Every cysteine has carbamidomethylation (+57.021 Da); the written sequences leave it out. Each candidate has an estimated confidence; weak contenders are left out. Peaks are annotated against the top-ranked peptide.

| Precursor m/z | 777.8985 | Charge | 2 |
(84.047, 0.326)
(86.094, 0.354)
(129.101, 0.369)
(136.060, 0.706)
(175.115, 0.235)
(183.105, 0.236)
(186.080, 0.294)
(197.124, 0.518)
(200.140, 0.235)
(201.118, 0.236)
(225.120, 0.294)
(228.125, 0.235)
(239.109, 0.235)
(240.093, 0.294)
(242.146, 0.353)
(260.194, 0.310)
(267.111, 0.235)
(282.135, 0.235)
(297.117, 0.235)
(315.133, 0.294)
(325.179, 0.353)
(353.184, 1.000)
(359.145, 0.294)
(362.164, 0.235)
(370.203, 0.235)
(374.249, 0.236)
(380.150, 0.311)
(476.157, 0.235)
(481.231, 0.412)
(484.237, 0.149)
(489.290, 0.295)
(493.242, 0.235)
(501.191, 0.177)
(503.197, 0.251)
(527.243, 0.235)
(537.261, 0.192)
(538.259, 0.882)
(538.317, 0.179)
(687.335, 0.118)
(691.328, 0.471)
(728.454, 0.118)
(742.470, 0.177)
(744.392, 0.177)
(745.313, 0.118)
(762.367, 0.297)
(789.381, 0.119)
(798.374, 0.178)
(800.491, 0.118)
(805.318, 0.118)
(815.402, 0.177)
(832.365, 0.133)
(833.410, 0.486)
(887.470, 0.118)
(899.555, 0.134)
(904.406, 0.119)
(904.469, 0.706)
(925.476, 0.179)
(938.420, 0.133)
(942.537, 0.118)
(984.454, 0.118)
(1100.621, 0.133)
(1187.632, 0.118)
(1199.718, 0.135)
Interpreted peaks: {"260.194": "y2", "691.328": "y6", "762.367": "y7", "833.410": "y8", "225.120": "b2", "353.184": "b3", "481.231": "b4", "538.259": "b5", "129.101": "y1-H2O", "815.402": "y8-H2O", "86.094": "imm(L/I)"}
Top hit: (pyro)-QLQQGLAAASDDNLK (firm)
Mods: cyclisation to pyroglutamate on the N-terminus; Molecular formula: C65H107N19O25; Calculated monoisotopic mass: 1553.7686 Da; Precursor mass error: +8.9 ppm; Cleavages seen: 8 of 14; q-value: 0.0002; Precursor neutral mass: 1553.782 Da; Order not fixed by the main ion series: Q1-L2, L6-A7, S10-N13, L14-K15

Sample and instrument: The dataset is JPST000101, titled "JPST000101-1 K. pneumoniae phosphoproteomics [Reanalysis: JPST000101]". The sample derives from Klebsiella pneumoniae. Sample conditions: extract: phosphopeptide enrichment. Digestion enzyme: trypsin. Source instrument: TripleTOF 5600.